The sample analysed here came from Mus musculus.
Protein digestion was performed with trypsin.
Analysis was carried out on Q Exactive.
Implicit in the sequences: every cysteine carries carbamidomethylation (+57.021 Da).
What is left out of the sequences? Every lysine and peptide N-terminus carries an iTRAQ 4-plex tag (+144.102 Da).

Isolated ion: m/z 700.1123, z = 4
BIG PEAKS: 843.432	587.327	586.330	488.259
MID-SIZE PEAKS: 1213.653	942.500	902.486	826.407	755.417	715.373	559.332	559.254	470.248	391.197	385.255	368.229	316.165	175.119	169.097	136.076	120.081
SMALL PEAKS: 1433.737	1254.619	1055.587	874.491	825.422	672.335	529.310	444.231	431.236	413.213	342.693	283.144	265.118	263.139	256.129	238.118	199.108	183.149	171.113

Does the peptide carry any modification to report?
No.

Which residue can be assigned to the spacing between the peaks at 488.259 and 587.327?
The separation is 99.068, consistent with valine (V) at residue mass 99.068.

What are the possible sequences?
AGGTGVPAFYTPTGYGTLVQEGGSPIR
ID confidence: 0.99

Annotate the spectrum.
Imm-F 120.081
Imm-Y 136.076
int PA 169.097
int TP-CO 171.113
y1 175.119
int TP 199.108
int PTG-H2O 238.118
int PTG 256.129
int YT 265.118
int PAF 316.165
y3-NH3 368.229
y3 385.255
y8-H2O^2 413.213
b4 431.236
b5-H2O 470.248
b5 488.259
y5 529.310
a6 559.332
y6 586.330
b6 587.327
y7 715.373
b8 755.417
y8-H2O 825.422
y8-NH3 826.407
y8 843.432
a9 874.491
b9 902.486
y9 942.500
y10 1055.587
y12 1213.653
y25-NH3^2 1254.619
y14 1433.737